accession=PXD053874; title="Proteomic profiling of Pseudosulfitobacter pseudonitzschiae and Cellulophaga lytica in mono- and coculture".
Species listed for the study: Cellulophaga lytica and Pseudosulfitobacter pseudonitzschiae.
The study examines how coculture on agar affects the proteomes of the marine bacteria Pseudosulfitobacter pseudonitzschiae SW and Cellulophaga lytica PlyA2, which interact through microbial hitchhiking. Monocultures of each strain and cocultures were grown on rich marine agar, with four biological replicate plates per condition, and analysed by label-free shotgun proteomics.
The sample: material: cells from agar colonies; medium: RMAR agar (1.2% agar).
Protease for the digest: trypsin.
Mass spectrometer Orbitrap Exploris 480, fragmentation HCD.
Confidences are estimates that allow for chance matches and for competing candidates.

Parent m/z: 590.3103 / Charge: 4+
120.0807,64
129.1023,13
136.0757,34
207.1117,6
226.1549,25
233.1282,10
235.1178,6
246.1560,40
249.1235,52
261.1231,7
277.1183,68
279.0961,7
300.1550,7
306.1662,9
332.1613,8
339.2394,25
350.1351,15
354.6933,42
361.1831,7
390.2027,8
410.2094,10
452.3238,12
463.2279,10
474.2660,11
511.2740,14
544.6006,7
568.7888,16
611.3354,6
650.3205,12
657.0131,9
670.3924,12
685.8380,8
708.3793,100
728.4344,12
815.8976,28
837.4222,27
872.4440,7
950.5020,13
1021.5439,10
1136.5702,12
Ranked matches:
* FELPKLPYAYDALEPHIDAR (prob. 99%)
PTMs: none | Calculated monoisotopic mass: 2357.2056 Da | Precursor mass error: +2.8 ppm | Explained intensity: 96% | Bonds covered: 15 of 19 | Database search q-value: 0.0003 | Protein: Superoxide dismutase (Celly_1246, F0RGP5) | Residues: 26-45 | Taxon: Cellulophaga lytica | Stretches of unproven order: F1-E2, P4-K5, P7-Y8, A19-R20
Annotation:
120.0807,64 "immonium F"
129.1023,13 "none"
136.0757,34 "immonium Y"
207.1117,6 "none"
226.1549,25 "internal-PK"
233.1282,10 "internal-PY-CO"
235.1178,6 "internal-PH"
246.1560,40 "y2+"
249.1235,52 "a2+"
261.1231,7 "internal-PY"
277.1183,68 "b2+"
279.0961,7 "internal-YD"
300.1550,7 "internal-DAL"
306.1662,9 "y5++"
332.1613,8 "internal-PYA"
339.2394,25 "internal-LPK"
350.1351,15 "internal-AYD"
354.6933,42 "y6++"
361.1831,7 "y3+"
390.2027,8 "b3+"
410.2094,10 "y7-H2O++"
452.3238,12 "internal-LPKL"
463.2279,10 "internal-PHID"
474.2660,11 "y4+"
511.2740,14 "y9++"
544.6006,7 "none"
568.7888,16 "y10++"
611.3354,6 "none"
650.3205,12 "y11++"
657.0131,9 "y17+++"
670.3924,12 "internal-PKLPYA"
685.8380,8 "y12++"
708.3793,100 "y6+"
728.4344,12 "b6+"
815.8976,28 "y14++"
837.4222,27 "y7+"
872.4440,7 "y15++"
950.5020,13 "y8+"
1021.5439,10 "y9+"
1136.5702,12 "y10+"